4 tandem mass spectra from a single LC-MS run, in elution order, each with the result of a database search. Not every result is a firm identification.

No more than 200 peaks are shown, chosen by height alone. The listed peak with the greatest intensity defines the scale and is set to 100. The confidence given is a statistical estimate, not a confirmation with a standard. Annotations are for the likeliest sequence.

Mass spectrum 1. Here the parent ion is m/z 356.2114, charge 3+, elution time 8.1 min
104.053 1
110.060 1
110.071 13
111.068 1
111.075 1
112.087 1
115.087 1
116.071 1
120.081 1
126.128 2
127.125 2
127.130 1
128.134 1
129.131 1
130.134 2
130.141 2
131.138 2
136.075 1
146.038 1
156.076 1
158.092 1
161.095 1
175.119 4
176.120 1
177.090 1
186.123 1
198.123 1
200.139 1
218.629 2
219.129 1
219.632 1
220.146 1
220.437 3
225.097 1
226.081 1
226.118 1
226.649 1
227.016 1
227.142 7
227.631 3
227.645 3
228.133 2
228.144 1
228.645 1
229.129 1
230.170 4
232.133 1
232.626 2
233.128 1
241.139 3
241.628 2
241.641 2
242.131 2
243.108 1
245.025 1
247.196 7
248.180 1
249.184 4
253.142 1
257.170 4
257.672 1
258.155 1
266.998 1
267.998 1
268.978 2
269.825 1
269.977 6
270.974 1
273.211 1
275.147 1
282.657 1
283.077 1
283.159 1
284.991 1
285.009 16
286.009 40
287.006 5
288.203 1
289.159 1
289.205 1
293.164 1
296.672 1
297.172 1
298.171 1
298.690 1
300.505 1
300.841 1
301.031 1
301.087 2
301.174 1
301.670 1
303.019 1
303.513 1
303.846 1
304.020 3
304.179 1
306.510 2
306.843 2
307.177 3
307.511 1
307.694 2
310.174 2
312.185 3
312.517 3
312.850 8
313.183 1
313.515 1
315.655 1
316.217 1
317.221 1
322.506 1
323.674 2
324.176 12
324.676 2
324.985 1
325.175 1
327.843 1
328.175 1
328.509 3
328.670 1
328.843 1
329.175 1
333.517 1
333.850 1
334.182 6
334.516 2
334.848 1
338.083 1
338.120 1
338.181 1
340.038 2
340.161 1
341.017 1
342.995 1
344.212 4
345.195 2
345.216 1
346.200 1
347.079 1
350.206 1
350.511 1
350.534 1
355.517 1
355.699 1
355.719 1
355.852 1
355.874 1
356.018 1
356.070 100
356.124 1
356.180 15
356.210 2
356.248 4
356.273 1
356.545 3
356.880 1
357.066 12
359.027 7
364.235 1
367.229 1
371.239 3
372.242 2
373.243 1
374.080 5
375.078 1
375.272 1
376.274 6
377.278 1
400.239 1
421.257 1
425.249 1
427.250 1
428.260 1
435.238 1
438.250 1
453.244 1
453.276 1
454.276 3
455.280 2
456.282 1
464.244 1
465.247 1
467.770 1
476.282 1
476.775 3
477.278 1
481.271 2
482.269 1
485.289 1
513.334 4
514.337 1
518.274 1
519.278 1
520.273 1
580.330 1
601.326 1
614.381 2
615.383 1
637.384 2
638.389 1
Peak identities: 110.071 immonium H, 111.075 immonium H 13C, 126.128 tag reporter, 127.125 tag reporter, 127.130 tag reporter, 128.134 tag reporter, 129.131 tag reporter, 130.134 tag reporter, 130.141 tag reporter, 131.138 tag reporter, 198.123 a2, 226.118 b2, 230.170 intact tag, 257.170 y2²⁺, 257.672 y2²⁺ 13C, 298.690 y3-H2O²⁺, 307.694 y3²⁺, 340.161 b3, 350.206 parent-H2O³⁺, 350.534 parent-NH3³⁺, 356.210 parent³⁺, 356.545 parent³⁺ 13C, 356.880 parent³⁺ 13C2, 364.235 y4²⁺, 376.274 y1, 377.278 y1 13C, 421.257 y5²⁺, 425.249 a4, 435.238 b4-H2O, 453.244 b4, 476.282 y6-H2O²⁺, 476.775 y6-NH3²⁺, 477.278 y6-NH3²⁺ 13C, 485.289 y6²⁺, 513.334 y2, 514.337 y2 13C, 614.381 y3, 615.383 y3 13C
Possible sequences:
  PQNLTHK[TMT6plex] | tentative
Measured neutral mass: 1065.612 Da

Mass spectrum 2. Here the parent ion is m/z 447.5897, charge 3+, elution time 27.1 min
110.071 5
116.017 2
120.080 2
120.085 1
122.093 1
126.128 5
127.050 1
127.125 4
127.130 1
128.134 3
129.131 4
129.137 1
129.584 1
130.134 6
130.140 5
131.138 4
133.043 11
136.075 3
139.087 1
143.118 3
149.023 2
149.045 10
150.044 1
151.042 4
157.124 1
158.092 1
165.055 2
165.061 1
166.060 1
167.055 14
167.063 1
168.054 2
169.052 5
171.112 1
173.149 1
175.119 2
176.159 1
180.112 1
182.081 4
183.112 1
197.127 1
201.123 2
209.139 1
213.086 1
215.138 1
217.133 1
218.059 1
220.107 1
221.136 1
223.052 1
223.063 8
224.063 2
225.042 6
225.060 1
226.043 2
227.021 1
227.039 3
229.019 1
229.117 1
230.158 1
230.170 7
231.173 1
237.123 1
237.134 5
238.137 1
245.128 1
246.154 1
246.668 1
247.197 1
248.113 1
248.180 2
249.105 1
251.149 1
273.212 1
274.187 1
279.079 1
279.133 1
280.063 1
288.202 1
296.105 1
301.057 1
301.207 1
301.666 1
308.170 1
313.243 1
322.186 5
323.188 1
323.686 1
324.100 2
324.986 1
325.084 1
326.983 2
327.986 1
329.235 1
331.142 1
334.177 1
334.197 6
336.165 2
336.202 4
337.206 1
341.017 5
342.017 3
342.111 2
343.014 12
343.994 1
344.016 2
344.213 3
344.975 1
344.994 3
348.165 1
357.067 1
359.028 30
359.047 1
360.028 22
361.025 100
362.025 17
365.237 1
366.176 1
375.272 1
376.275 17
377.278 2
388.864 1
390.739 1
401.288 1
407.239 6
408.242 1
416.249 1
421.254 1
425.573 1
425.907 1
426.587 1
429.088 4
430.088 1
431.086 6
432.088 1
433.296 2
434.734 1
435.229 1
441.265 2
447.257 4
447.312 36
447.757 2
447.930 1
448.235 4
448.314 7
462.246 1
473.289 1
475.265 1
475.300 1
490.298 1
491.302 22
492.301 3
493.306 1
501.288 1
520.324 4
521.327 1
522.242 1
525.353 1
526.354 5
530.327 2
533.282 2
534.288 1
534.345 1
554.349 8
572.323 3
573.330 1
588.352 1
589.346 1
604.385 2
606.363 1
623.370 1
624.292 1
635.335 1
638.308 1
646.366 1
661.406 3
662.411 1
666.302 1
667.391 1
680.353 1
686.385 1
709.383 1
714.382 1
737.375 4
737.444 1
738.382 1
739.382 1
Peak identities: 110.071 immonium H, 126.128 tag reporter, 127.125 tag reporter, 127.130 tag reporter, 128.134 tag reporter, 129.131 tag reporter, 129.137 tag reporter, 130.134 tag reporter, 130.140 tag reporter, 131.138 tag reporter, 133.043 immonium C(cam), 209.139 a2, 230.170 intact tag, 231.173 intact tag 13C, 237.134 b2, 238.137 b2 13C, 246.154 y2²⁺, 336.202 b3, 337.206 b3 13C, 376.275 y1, 377.278 y1 13C, 407.239 b4, 408.242 b4 13C, 473.289 y2-H2O, 491.302 y2, 492.301 y2 13C, 493.306 y2 13C2, 520.324 b5, 521.327 b5 13C, 604.385 y3, 661.406 y4, 662.411 y4 13C, 680.353 b6, 709.383 a7, 737.375 b7, 738.382 b7 13C, 739.382 b7 13C2
Possible sequences:
  VHVALC[Carbamidomethyl]GLDK[TMT6plex] | firm
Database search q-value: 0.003; Measured neutral mass: 1339.747 Da

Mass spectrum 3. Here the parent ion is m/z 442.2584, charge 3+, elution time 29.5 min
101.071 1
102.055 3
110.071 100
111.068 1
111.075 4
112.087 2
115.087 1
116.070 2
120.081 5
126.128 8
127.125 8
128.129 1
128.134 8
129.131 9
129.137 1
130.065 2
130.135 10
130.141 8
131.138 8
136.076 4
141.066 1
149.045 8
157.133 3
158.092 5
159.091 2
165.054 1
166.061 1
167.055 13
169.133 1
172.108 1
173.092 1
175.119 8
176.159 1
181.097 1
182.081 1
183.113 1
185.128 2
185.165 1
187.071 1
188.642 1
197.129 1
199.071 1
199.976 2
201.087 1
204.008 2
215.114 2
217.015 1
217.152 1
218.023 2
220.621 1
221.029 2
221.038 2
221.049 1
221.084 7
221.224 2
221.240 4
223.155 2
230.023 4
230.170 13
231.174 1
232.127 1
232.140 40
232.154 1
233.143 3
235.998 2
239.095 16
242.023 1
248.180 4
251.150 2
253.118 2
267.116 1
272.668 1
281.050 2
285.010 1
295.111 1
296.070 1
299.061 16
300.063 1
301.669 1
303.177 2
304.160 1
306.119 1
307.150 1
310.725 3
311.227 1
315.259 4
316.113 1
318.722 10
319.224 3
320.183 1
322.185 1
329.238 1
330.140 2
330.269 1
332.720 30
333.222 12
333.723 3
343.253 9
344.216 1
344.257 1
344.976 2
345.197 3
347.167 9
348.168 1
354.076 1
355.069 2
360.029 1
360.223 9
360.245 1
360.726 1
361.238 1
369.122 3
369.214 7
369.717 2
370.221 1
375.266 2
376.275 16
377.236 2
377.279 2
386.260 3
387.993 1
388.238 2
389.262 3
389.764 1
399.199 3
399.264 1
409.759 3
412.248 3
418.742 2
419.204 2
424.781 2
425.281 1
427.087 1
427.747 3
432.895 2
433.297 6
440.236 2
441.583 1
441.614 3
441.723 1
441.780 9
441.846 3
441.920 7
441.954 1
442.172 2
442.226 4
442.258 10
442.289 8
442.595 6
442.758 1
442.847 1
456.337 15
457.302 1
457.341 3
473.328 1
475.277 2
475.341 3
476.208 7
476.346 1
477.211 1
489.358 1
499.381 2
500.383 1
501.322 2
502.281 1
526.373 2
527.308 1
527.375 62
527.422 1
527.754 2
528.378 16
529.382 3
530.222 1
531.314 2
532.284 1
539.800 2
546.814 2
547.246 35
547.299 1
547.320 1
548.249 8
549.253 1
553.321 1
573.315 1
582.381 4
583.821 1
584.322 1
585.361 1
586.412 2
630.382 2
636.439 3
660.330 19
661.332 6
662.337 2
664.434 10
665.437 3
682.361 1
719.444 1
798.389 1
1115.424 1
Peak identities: 102.055 immonium E, 110.071 immonium H, 111.075 immonium H 13C, 112.087 immonium R-NH3, 126.128 tag reporter, 127.125 tag reporter, 128.129 tag reporter, 128.134 tag reporter, 129.131 tag reporter, 129.137 tag reporter, 130.135 tag reporter, 130.141 tag reporter, 131.138 tag reporter, 157.133 LA-CO internal, 158.092 y1-NH3, 173.092 AE-CO internal, 175.119 y1, 185.128 LA internal, 201.087 AE internal, 215.114 y2-NH3, 223.155 HL-CO internal, 230.170 intact tag, 231.174 intact tag 13C, 232.140 y2, 233.143 y2 13C, 251.150 HL internal, 315.259 a1, 316.113 AED internal, 322.185 LAH internal, 330.140 y3-NH3, 332.720 b4²⁺, 333.222 b4²⁺ 13C, 333.723 b4²⁺ 13C2, 343.253 b1, 344.257 b1 13C, 347.167 y3, 348.168 y3 13C, 389.262 b5²⁺, 389.764 b5²⁺ 13C, 399.199 y7²⁺, 424.781 b6²⁺, 425.281 b6²⁺ 13C, 441.920 parent³⁺, 456.337 b2, 457.341 b2 13C, 476.208 y4, 477.211 y4 13C, 499.381 a3, 500.383 a3 13C, 527.375 b3, 528.378 b3 13C, 529.382 b3 13C2, 530.222 y5-NH3, 546.814 b8²⁺, 547.246 y5, 547.320 b8²⁺ 13C, 548.249 y5 13C, 549.253 y5 13C2, 636.439 a4, 660.330 y6, 661.332 y6 13C, 662.337 y6 13C2, 664.434 b4, 665.437 b4 13C
Possible sequences:
  [TMT6plex]-ILAHLAEDGR selected as M+1 | firm
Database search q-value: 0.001; Protein match: UDP-N-acetylmuramoyl-tripeptide--D-alanyl-D-alanine ligase (murF, A0ABX6NGI0); Location: 213-222; Measured neutral mass: 1323.753 Da (M+1 peak)

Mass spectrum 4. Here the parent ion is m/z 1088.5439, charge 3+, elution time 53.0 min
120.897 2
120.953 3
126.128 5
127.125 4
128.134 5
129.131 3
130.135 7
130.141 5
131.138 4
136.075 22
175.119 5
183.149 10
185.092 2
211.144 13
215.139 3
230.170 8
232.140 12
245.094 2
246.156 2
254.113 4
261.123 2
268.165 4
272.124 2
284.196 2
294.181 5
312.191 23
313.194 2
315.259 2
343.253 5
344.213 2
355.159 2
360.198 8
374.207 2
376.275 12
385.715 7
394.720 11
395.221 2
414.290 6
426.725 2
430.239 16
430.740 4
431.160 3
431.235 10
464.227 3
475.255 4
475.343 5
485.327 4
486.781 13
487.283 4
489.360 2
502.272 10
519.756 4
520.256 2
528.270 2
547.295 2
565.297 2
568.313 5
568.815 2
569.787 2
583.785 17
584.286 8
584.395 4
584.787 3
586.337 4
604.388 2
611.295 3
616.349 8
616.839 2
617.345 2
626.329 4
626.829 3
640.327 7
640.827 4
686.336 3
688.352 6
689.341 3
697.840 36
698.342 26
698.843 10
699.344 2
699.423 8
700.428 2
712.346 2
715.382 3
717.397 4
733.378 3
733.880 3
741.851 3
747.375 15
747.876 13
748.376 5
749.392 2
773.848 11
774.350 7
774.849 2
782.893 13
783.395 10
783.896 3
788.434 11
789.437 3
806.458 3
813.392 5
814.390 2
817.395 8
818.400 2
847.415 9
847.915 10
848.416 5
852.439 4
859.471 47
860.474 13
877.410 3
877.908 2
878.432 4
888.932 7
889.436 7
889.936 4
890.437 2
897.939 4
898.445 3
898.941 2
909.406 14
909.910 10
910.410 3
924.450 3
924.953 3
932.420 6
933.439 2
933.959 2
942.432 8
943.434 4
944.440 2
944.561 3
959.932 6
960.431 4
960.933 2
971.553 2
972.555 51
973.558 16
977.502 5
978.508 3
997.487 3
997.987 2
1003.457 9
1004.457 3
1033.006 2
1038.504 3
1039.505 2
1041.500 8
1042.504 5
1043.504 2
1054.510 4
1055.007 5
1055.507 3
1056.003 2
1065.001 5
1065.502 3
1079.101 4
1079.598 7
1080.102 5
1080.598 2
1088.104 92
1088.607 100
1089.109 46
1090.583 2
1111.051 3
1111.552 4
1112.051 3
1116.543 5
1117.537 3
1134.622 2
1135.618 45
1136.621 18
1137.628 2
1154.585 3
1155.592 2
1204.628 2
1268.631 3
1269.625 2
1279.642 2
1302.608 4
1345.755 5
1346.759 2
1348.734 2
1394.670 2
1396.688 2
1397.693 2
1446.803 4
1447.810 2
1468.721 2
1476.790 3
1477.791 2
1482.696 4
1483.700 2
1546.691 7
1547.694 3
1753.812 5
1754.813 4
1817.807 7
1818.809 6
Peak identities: 126.128 tag reporter, 127.125 tag reporter, 128.134 tag reporter, 129.131 tag reporter, 130.135 tag reporter, 130.141 tag reporter, 131.138 tag reporter, 175.119 y1, 230.170 intact tag, 246.156 y2, 344.213 b1, 426.725 b5²⁺, 464.227 y4, 519.756 b7²⁺, 520.256 b7²⁺ 13C, 547.295 y5-CH4SO, 583.785 b8²⁺, 584.286 b8²⁺ 13C, 584.787 b8²⁺ 13C2, 586.337 b3, 611.295 y5, 640.327 b9²⁺, 640.827 b9²⁺ 13C, 697.840 b10²⁺, 698.342 b10²⁺ 13C, 698.843 b10²⁺ 13C2, 699.344 b10²⁺ 13C3, 712.346 y6, 715.382 b4, 747.375 b11²⁺, 747.876 b11²⁺ 13C, 748.376 b11²⁺ 13C2, 749.392 y7-CH4SO, 782.893 b12²⁺, 783.395 b12²⁺ 13C, 783.896 b12²⁺ 13C2, 813.392 y7, 814.390 y7 13C, 847.415 b13²⁺, 847.915 b13²⁺ 13C, 848.416 b13²⁺ 13C2, 852.439 b5, 878.432 y8-CH4SO, 888.932 b14-H2O²⁺, 889.436 b14-H2O²⁺ 13C, 889.936 b14-H2O²⁺ 13C2, 890.437 b14-H2O²⁺ 13C3, 897.939 b14²⁺, 898.445 b14²⁺ 13C, 898.941 b14²⁺ 13C2, 924.450 b15-H2O²⁺, 924.953 b15-H2O²⁺ 13C, 942.432 y8, 943.434 y8 13C, 944.440 y8 13C2, 977.502 y9-CH4SO, 978.508 y9-CH4SO 13C, 997.487 b16²⁺, 997.987 b16²⁺ 13C, 1038.504 b7, 1039.505 b7 13C, 1041.500 y9, 1042.504 y9 13C, 1043.504 y9 13C2, 1054.510 b17²⁺, 1055.007 b17²⁺ 13C, 1055.507 b17²⁺ 13C2, 1056.003 b17²⁺ 13C3, 1090.583 y10-CH4SO, 1111.051 b18²⁺, 1111.552 b18²⁺ 13C, 1112.051 b18²⁺ 13C2, 1154.585 y10, 1155.592 y10 13C, 1204.628 y11-CH4SO, 1268.631 y11, 1269.625 y11 13C, 1279.642 b9, 1394.670 b10, 1396.688 y12, 1397.693 y12 13C
Possible sequences:
  [TMT6plex]-NLEEHGEQIDVAETAQNLVETTFAM[Oxidation]AR selected as M+2 | firm
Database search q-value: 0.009; Protein match: Chemotaxis protein CheA (E8L03_05850, A0ABX6ND03); Location: 626-652; Measured neutral mass: 3262.610 Da (M+2 peak)

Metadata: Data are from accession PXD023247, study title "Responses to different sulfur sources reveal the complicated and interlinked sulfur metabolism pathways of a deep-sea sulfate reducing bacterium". Sample origin: Oceanidesulfovibrio marinus. Sample details: run type: fraction series; strain: CS1; material: cells. Enzyme: trypsin. These are HCD spectra acquired on Q Exactive Plus.